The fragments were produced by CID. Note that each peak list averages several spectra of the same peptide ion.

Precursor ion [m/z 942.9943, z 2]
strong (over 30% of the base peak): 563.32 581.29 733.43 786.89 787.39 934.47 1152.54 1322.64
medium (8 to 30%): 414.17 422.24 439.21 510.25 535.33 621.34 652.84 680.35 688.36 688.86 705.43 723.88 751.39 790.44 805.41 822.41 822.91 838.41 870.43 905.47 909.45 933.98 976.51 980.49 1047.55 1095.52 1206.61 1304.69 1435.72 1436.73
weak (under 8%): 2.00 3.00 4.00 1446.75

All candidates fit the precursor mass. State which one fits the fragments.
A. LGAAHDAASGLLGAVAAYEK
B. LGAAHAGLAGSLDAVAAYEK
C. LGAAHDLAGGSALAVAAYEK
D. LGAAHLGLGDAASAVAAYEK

It is D, LGAAHLGLGDAASAVAAYEK. Matching the b and y ions to the spectrum gives 14 for A, 14 for B, 14 for C and 26 for D.

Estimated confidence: 0.99
Fragment matches: 439.21 -> y3, 510.25 -> y4, 535.33 -> a6, 563.32 -> b6, 581.29 -> y5, 652.84 -> b15²⁺, 680.35 -> y6, 688.36 -> b16²⁺, 688.86 -> b16²⁺+i, 705.43 -> a8, 723.88 -> b17²⁺, 733.43 -> b8, 751.39 -> y7, 786.89 -> y16²⁺, 787.39 -> y16²⁺+i, 790.44 -> b9, 805.41 -> b18²⁺, 822.41 -> y17²⁺, 822.91 -> y17²⁺+i, 838.41 -> y8, 905.47 -> b10, 909.45 -> y9, 933.98 -> prec-H2O²⁺, 934.47 -> prec-NH3²⁺, 976.51 -> b11, 980.49 -> y10, 1047.55 -> b12, 1095.52 -> y11, 1152.54 -> y12, 1304.69 -> b15, 1322.64 -> y14, 1435.72 -> y15, 1436.73 -> y15+i, 1446.75 -> b17